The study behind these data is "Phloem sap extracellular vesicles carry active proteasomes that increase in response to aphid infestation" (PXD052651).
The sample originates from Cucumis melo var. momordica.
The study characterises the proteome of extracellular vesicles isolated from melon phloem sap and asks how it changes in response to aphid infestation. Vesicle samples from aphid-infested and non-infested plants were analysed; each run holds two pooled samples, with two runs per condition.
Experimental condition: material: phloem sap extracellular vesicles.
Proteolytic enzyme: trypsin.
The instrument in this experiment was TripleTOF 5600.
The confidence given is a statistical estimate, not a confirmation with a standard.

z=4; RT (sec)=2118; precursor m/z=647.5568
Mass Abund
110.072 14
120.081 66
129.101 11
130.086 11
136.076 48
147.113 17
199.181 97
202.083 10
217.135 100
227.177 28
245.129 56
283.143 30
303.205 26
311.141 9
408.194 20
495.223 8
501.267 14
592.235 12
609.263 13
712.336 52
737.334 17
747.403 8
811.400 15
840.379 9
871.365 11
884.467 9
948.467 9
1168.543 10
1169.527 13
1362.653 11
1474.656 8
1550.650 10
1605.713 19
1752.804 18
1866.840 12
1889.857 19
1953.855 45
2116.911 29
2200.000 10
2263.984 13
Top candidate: LIPFYSNFDQGHGYHVFM[Oxidation]DGVK
Match probability: 99%
Competing matches: nothing close
Chemical formula: C121H167N29O33S
Error: -0.8 ppm
Matched intensity: 92%
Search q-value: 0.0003
From protein: mannosyl-glycoprotein endo-beta-N-acetylglucosaminidase (E5676_scaffold529G00270, A0A5A7SX49)
Organism: Cucumis melo
Neutral mass: 2586.198 Da
Stretches of unproven order: D9-H12, G13-Y14, F17-D19, G20-V21
Peak assignments: int(PF-CO) = 217.135, a2 = 199.181, imm. F = 120.081, int(PF) = 245.129, y6 = 712.336, imm. Y = 136.076, y17 = 1953.855, int(FY-CO) = 283.143, y18 = 2116.911, b2 = 227.177, y3 = 303.205, int(PFY) = 408.194, y17-CH4SO = 1889.857, y14 = 1605.713, y15 = 1752.804, y1 = 147.113, y13-NH3 2+ = 737.334, y7 = 811.400, y5-CH4SO = 501.267, imm. H = 110.072, y19 = 2263.984, int(PFYSN) = 609.263, y16 = 1866.840, y1-NH3 = 130.086, y1-H2O = 129.101, int(SN) = 202.083, y10 = 1168.543, y19-CH4SO = 2200.000, int(FY) = 311.141, y8-CH4SO = 884.467, y8 = 948.467, int(PFYS) = 495.223, y7-CH4SO = 747.403